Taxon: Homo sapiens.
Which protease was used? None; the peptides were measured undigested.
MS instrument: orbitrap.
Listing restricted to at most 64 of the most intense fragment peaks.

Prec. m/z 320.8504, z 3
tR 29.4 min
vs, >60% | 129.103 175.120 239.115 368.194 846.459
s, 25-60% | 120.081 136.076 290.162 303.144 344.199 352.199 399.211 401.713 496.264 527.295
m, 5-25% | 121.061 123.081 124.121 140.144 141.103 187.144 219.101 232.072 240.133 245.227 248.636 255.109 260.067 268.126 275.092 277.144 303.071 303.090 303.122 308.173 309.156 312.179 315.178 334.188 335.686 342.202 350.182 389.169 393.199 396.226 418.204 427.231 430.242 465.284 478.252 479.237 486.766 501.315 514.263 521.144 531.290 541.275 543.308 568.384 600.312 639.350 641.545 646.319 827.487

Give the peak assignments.
175.12 y1 +R; 312.18 y2 +H; 399.21 y3 +S; 496.26 y4 +P; 248.64 y4(2+); 239.12 b2 +HT; 352.20 b3 +L; 465.28 b4 +L; 478.25 y4-H2O; 479.24 y4-NH3; 334.19 b3-H2O; 315.18 prec-NH3(3+)

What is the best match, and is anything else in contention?
1. HTLLPSHR 99%